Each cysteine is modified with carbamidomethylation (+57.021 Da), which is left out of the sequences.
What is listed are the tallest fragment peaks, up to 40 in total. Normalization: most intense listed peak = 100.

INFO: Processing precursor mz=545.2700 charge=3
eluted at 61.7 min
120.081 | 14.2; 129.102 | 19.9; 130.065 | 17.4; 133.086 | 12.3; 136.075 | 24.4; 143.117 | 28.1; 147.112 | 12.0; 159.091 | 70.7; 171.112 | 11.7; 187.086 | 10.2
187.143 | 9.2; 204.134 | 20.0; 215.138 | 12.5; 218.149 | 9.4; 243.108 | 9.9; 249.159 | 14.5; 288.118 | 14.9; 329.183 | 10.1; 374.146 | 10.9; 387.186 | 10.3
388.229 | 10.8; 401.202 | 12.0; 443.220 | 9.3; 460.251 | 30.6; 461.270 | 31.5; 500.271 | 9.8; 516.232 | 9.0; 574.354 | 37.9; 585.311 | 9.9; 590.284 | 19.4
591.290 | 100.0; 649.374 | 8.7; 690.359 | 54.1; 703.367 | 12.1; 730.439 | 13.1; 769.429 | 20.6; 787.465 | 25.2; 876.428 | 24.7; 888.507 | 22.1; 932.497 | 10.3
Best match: ITDAVQEWVMNQAK selected as M+1 (85%) / ITDAVQ[Deamidated]EWVMNQAK (5%)
The extra dalton could be deamidation or an isotope peak.
PTMs: none
Molecular formula: C71H113N19O23S
Calculated mass: 1631.7977 Da
Matched intensity: 55%
Backbone bonds with an ion: 8 of 13
Protein: CTP synthase 2 (CTPS2, Q9NRF8)
Peaks accounted for, taking the likeliest candidate: 147.112 [y(1)], 218.149 [y(2)], 460.251 [y(4)], 591.290 [y(5)], 690.359 [y(6)], 215.138 [b(2)], 401.202 [b(4)], 500.271 [b(5)], 129.102 [y(1)-H2O], 329.183 [y(3)-NH3], 443.220 [y(4)-NH3], 187.143 [a(2)], 143.117 [internal AV-CO], 171.112 [internal AV], 243.108 [internal NQ], 288.118 [internal TDA], 374.146 [internal MNQ], 387.186 [internal TDAV], 159.091 [W immonium]
Likely interfering peptide: MKYILVTGGVISGIGK [z=3] - 204.134 [y(2)], 461.270 [y(5)], 574.354 [y(6)], 649.374 [b(5)], 730.439 [y(8)], 787.465 [y(9)], 888.507 [y(10)]

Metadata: Source species: Homo sapiens. The data were collected using HCD fragmentation.